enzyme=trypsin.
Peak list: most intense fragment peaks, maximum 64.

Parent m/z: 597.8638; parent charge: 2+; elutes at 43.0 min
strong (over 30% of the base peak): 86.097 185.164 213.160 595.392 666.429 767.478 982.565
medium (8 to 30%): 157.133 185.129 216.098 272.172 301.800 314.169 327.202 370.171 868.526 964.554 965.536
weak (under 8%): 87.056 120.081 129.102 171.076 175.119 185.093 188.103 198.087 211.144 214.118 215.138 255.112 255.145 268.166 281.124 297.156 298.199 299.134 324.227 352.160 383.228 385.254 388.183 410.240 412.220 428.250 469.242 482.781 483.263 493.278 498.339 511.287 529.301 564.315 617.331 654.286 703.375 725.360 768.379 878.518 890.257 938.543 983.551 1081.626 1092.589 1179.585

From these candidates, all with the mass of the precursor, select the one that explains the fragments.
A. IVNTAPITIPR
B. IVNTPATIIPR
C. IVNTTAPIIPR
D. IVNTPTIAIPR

Option C. b and y ions matched to peaks: 10 for A, 11 for B, 15 for C and 10 for D.

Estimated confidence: 0.99
Peak labels: y1 175.119, y2 272.172, y3 385.254, y4 498.339, y5 595.392, y5++ 298.199, y6 666.429, y7 767.478, y8 868.526, y9 982.565, y10 1081.626, b2 213.160, b3 327.202, b4 428.250, b5 529.301, y2-NH3 255.145, y9-H2O 964.554, y9-NH3 965.536, y9-H2O++ 482.781, b4-H2O 410.240, b5-H2O 511.287, a2 185.164, int. NT-CO 188.103, int. NT-H2O 198.087, int. PI 211.144, int. VN 214.118, int. NT 216.098, int. PII 324.227, int. TAPI 383.228, int. NTTA 388.183, imm L/I 86.097, imm N 87.056